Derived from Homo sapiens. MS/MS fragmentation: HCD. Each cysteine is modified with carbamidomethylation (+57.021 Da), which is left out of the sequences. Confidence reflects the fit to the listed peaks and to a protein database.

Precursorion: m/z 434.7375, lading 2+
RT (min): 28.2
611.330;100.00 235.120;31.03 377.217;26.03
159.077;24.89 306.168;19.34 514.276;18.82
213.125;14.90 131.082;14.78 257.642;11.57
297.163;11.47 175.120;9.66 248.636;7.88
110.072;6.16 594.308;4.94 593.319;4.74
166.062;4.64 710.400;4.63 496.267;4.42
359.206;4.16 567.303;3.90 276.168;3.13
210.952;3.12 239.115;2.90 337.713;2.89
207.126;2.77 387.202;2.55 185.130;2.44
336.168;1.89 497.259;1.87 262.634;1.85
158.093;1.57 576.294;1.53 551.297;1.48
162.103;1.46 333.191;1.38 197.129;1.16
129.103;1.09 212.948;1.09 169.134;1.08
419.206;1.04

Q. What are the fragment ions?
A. 175.120 y1 +R, 276.168 y2 +T, 377.217 y3 +T, 514.276 y4 +H, 257.642 y4^2+, 611.330 y5 +P, 306.168 y5^2+, 710.400 y6 +V, 159.077 b2 +SA, 158.093 y1-NH3, 359.206 y3-H2O, 496.267 y4-H2O, 248.636 y4-H2O^2+, 593.319 y5-H2O, 594.308 y5-NH3, 297.163 y5-H2O^2+, 131.082 a2, 169.134 VP-CO internal, 197.129 VP internal, 207.126 PH-CO internal, 235.120 PH internal, 239.115 HT internal, 336.168 PHT internal, 110.072 imm. H

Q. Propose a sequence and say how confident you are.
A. SAVPHTTR (confidence 99%)